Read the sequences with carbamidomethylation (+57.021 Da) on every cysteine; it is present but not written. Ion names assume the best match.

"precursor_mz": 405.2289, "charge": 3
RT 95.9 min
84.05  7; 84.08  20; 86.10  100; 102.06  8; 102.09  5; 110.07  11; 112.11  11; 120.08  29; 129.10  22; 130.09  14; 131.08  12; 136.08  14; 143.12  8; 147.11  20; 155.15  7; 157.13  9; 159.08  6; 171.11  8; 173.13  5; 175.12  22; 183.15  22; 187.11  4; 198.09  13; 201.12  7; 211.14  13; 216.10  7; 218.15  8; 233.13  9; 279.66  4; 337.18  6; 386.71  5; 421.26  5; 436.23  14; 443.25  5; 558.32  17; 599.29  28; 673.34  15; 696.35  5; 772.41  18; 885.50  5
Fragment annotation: immonium L/I 86.10 | immonium H 110.07 | immonium F 120.08 | internal-SA-CO 131.08 | a2 143.12 | internal-SA 159.08 | b2 171.11 | y1 175.12 | internal-GSA-H2O 198.09 | internal-GSA 216.10 | y4²⁺ 279.66 | y5²⁺ 337.18 | y6²⁺ 386.71 | y3 421.26 | y7²⁺ 443.25 | y4 558.32 | y5 673.34 | y6 772.41 | y7 885.50
Best candidate: LGSAIVDHVFR, probability 99%
Modifications: none
Matched intensity: 54%
Bond coverage: 7 of 10
Organism: Caenorhabditis elegans
Measured neutral mass: 1212.665 Da
Order not shown by the fragments: L1-G2, S3-A4, V9-F10

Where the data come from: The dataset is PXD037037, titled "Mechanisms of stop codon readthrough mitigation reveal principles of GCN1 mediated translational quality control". The study's record names Caenorhabditis elegans and Homo sapiens. Protease for the digest: trypsin. Fragmentation: HCD; instrument: Q Exactive HF.